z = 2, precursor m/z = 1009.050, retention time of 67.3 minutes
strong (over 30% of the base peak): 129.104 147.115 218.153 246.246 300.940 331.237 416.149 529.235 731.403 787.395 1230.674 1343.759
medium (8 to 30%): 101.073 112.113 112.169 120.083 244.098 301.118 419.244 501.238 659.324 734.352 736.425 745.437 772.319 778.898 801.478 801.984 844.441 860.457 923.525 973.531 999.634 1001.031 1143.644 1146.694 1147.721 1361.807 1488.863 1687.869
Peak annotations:
- y1+ +K, 147.115
- y2+ +A, 218.153
- y3+ +I, 331.237
- y9+, 999.634
- y10+ +F, 1146.694
- y13+ +QDV, 1488.863
- y14++ +I, 801.478
- b3+ +GDQ, 301.118
- b4+ +D, 416.149
- b5+ +I, 529.235
- b7+ +QD, 772.319
- b14++, 787.395
- y1-H2O+, 129.104
- y13-NH3++, 736.425
- a5+, 501.238
- imm Q, 101.073
- imm F, 120.083
- y14++ M+1, 801.984
Rank 1: GDQDIQDVFKEVQAIIAK, very high
Modified residues: none | Matched intensity: 47% | Backbone bonds with an ion: 10 of 17 | Protein: Adenylate kinase (adk, A0AAW9JXV1) | Residues: 198-215 | Protein's organism: Carnobacterium maltaromaticum | Stretches of unproven order: G1-Q3, Q6-D7, K10-A14

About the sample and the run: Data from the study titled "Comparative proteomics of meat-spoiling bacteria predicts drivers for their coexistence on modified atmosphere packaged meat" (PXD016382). Experimental condition: material: bacterial cells; medium: meat simulation medium; time: exponential growth phase. The digestion used trypsin. Mass spectrometer: Q Exactive HF-X. Fragmentation method: HCD.